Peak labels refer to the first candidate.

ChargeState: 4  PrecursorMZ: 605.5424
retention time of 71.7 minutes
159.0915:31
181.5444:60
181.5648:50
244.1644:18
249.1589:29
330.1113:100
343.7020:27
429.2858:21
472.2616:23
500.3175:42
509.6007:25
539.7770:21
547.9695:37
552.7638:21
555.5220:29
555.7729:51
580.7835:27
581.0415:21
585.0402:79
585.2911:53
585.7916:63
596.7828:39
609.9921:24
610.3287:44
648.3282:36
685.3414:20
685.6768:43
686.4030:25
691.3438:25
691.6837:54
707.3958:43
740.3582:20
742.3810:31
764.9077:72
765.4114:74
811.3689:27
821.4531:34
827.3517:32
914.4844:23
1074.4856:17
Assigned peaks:
159.09 → W immonium
244.16 → y2
330.11 → b3-H2O
343.70 → y5^2+
429.29 → y3
500.32 → y4
547.97 → y14^3+
555.52 → y19^4+
555.77 → y19^4+ isotope
609.99 → y16^3+
610.33 → y16^3+ isotope
648.33 → y17^3+
686.40 → y5
691.34 → y18^3+
691.68 → y18^3+ isotope
707.40 → y12^2+
740.36 → y19^3+
764.91 → y13^2+
765.41 → y13^2+ isotope
821.45 → y14^2+
914.48 → y16^2+
Top hit: EAM(+15.99)EDGEIDGNKVTLDWAK(+57.02)PK
Reliability: 0.90
Molecular formula: C103H163N27O38S; Calculated mass: 2418.1373 Da; Error: +1.3 ppm; Bond coverage: 11 of 20; Protein match: Nucleolin (Ncl, P09405); Species: Mus musculus

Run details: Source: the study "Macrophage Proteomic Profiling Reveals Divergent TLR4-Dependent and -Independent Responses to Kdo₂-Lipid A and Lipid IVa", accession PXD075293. Taxonomy: Mus musculus. For digestion, trypsin was used. MS instrument: LTQ Orbitrap Elite | fragmentation: HCD.